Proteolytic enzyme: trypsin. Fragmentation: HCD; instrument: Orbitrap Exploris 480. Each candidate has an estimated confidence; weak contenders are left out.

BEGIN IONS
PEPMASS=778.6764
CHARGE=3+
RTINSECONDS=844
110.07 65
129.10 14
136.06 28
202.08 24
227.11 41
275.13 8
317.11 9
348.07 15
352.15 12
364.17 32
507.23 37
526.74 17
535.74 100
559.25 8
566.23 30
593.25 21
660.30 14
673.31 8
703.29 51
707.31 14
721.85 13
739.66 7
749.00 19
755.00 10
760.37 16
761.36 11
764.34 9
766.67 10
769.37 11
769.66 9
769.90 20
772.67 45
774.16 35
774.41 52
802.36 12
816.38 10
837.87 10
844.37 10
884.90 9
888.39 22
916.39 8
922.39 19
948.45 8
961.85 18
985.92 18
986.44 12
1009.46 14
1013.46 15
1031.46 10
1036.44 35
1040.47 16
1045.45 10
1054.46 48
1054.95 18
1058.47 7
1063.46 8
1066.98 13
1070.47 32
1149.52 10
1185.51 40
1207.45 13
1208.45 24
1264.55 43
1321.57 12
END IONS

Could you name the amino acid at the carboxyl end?
Alanine (A).

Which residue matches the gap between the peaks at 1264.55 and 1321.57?
The gap amounts to 57.02; the matching residue is glycine (G) at residue mass 57.02.

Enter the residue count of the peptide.
Residue count: 22.

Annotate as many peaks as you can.
227.11 y2; 364.17 y3; 566.23 y5; 703.29 y6; 352.15 y6++; 802.36 y7; 916.39 y8; 1013.46 y9; 507.23 y9++; 1070.47 y10; 535.74 y10++; 1185.51 y11; 593.25 y11++; 764.34 y14++; 837.87 y15++; 888.39 y16++; 1009.46 y19++; 673.31 y19+++; 1066.98 y20++; 202.08 b2; 317.11 b3; 559.25 b6; 660.30 b7; 922.39 b9; 1036.44 b10; 1149.52 b11; 1264.55 b12; 1321.57 b13; 816.38 b16++; 884.90 b17++; 985.92 b19++; 1054.46 b20++; 526.74 y10-H2O++; 1058.47 y20-NH3++; 1045.45 b20-H2O++; 772.67 parent-H2O+++; 275.13 internal-HH; 110.07 H immonium

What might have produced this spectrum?
SNDGGKTFDNIDGPNVHSDHHA
Posterior probability: 99%